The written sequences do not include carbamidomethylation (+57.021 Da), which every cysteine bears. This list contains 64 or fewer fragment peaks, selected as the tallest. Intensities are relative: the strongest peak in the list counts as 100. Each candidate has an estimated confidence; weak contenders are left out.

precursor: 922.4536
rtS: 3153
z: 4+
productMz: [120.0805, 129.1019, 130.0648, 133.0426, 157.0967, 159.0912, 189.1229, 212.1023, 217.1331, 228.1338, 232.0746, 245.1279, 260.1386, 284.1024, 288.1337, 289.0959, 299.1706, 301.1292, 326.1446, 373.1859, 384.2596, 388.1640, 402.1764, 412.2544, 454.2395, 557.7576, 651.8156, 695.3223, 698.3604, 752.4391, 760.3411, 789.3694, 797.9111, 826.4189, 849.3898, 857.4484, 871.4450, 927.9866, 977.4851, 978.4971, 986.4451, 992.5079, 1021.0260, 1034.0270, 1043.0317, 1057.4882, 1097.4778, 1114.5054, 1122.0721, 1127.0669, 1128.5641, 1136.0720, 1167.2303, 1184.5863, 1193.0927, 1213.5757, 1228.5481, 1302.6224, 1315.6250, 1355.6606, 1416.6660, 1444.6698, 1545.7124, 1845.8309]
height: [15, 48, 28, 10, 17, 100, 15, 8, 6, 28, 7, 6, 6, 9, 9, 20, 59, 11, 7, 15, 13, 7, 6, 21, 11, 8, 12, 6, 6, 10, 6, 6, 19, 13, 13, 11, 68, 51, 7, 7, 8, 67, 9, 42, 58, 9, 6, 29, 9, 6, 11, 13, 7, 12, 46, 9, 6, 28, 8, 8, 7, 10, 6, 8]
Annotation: {"189.12": "y2 +VA", "849.39": "y8", "977.49": "y9 +K", "1302.62": "y12 +PNN", "651.82": "y12++", "1416.67": "y13 +N", "228.13": "b2 +LN", "299.17": "b3 +A", "412.25": "b4 +L", "797.91": "b15++", "871.45": "b16++ +F", "927.99": "b17++ +I", "992.51": "b18++ +E", "1043.03": "b19++ +T", "1136.07": "b20++ +W", "1193.09": "b21++ +N", "1355.66": "b24++ +PNN", "1034.03": "b19-H2O++", "1127.07": "b20-H2O++", "1184.59": "b21-NH3++", "384.26": "a4", "129.10": "internal GV-CO", "157.10": "internal GV", "212.10": "internal NP", "217.13": "internal PF-CO", "232.07": "internal CA", "245.13": "internal PF", "260.14": "internal TW-CO", "288.13": "internal TW", "289.10": "internal QC", "301.13": "internal WN", "326.14": "internal NPN", "373.19": "internal PFQ", "388.16": "internal CAGV", "402.18": "internal TWN", "454.24": "internal PNNK", "698.36": "internal PNNKPF", "120.08": "imm F", "133.04": "imm C(cam)", "159.09": "imm W", "978.50": "y9 isotope"}
Best match: LNALKPDNRIESEGGFIETWNPNNKPFQCAGVA (prob. 0.90)
PTMs: only the fixed ones | Elemental formula: C162H248N46O51S | Calculated mass: 3685.7947 Da | Precursor error: -2.6 ppm | Neutral mass: 3685.785 Da | Specificity: one end was not made by the enzyme

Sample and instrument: Conditions of this sample: organism: Glycine max; material: soybean protein isolate; extract: alkaline extraction, acid precipitation, soluble at pH 7.2, ultrafiltration 3 kDa. The proteins underwent trypsin digestion. How were the spectra acquired? On Orbitrap Exploris 480, using HCD.